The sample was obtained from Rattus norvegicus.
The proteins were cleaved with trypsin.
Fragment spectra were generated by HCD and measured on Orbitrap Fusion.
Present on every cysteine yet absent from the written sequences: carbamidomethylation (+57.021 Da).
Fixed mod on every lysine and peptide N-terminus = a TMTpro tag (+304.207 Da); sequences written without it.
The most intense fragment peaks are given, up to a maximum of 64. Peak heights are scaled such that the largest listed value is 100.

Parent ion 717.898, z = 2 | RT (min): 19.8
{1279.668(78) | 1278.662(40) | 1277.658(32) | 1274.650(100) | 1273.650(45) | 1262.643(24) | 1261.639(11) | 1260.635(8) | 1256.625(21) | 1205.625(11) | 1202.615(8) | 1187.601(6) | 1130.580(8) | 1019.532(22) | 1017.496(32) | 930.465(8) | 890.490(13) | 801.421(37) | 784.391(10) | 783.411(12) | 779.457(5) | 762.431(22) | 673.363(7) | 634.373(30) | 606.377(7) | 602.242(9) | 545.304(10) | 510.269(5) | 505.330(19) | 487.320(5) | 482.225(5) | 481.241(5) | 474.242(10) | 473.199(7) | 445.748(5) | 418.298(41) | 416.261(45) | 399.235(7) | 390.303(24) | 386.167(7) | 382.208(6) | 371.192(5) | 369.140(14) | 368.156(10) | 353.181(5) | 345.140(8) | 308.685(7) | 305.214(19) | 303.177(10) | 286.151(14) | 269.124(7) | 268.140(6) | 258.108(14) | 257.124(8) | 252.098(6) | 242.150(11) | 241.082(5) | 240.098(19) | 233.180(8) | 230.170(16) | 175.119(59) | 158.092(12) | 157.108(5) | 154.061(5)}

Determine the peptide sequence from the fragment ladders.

The precursor, m/z 717.898 with charge state 2+, has neutral mass 1433.781 Da.

Reading the y ions from the C-terminus, with water plus a proton (19.018) as the start:
y1 175.119: +156.101 = R
y2 303.177: +128.058 = Q
y3 416.261: +113.084 = L/I
y4 545.304: +129.043 = E
y5 673.363: +128.059 = Q
y6 801.421: +128.058 = Q
y7 930.465: +129.044 = E
y8 1017.496: +87.031 = S
Step from the last y ion to MH+: 417.29 = L/I with the terminal +304.21

We read the b series from the N-terminus, starting from a proton (1.007):
b1 418.298: +417.291 = L/I with the terminal +304.21
b2 505.330: +87.032 = S
b3 634.373: +129.043 = E
b4 762.431: +128.058 = Q
b5 890.490: +128.059 = Q
b6 1019.532: +129.042 = E
Last b -> MH+ - H2O (whole peptide): 397.25 = a gap, not read here

LSEQQELQR is the matched peptide, and its calculated mass is 1433.780 Da. The steps do not tell L from I, so the letters chosen there are not shown by the ladders.

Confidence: 0.99
Fragment annotation:
y1: 175.119
y3: 416.261
b1: 418.298
y6: 801.421
y8: 1017.496
b3: 634.373
a1: 390.303
b4: 762.431
b6: 1019.532
b2: 505.330
tag ion: 305.214
int(EQ-H2O): 240.098
int(EQ): 258.108
y2-NH3: 286.151
b5: 890.490
y1-NH3: 158.092
y6-H2O: 783.411
int(LQ): 242.150
y4: 545.304
int(EQQ-H2O): 368.156
y6-NH3: 784.391
y2: 303.177
int(QQ): 257.124
y7: 930.465
int(SEQ): 345.140
int(SEQQ): 473.199
int(EQQ): 386.167
y3-NH3: 399.235
y5: 673.363
a3: 606.377
int(QEL): 371.192
int(QEL-H2O): 353.181
b2-H2O: 487.320
y1-H2O: 157.108